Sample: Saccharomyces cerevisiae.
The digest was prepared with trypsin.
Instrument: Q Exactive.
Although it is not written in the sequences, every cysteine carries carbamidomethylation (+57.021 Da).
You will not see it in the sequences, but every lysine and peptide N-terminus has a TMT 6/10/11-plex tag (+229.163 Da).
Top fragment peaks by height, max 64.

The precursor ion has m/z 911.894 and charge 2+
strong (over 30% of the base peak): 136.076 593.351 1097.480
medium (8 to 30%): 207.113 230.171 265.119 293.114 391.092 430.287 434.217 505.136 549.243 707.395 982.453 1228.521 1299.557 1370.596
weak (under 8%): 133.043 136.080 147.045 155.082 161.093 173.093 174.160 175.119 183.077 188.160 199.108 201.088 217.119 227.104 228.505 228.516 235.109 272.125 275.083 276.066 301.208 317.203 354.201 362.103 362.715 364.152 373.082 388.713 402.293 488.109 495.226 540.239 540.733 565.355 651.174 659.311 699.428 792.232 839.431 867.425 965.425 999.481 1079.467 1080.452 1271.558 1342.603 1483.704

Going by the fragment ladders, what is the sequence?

Precursor record: m/z 911.894 | charge 2+ | neutral mass 1821.773 Da.

Stepping through the b ions from the N-terminus, beginning from a proton (1.007):
b1 317.203: +316.196 = S with the terminal +229.16
b2 430.287: +113.084 = L/I
b3 593.351: +163.064 = Y
b4 707.395: +114.044 = N
b5 867.425: +160.030 = C(+57.02)
b6 982.453: +115.028 = D
b7 1097.480: +115.027 = D
b8 1228.521: +131.041 = M
b9 1299.557: +71.036 = A
b10 1370.596: +71.039 = A
From the final b ion to the full peptide (MH+, water subtracted): 434.17 = an open gap

Partial sequence: SLYNCDDMAA<434.17>. I and L are not distinguished.

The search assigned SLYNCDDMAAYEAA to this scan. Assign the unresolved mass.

434.17 Da is YEAA, whose residues add up to 434.180.
The whole peptide comes to 1821.775 Da, against 1821.773 measured.

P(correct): 99%
Interpreted peaks:
mz,ion
133.043,imm(C(cam))
136.076,imm(Y)
161.093,y2
173.093,int EA-CO
183.077,int EA-H2O
201.088,int EA
207.113,int AY-CO
230.171,tag ion
235.109,int AY
265.119,int YE-CO
272.125,y3-H2O
275.083,int NC
276.066,int CD
293.114,int YE
317.203,b1
362.103,int DDM
364.152,int AYE
391.092,int CDD
402.293,a2
430.287,b2
505.136,int NCDD
565.355,a3
593.351,b3
707.395,b4
839.431,a5
867.425,b5
965.425,b6-NH3
982.453,b6
1079.467,b7-H2O
1080.452,b7-NH3
1097.480,b7
1228.521,b8
1271.558,a9
1299.557,b9
1342.603,a10
1370.596,b10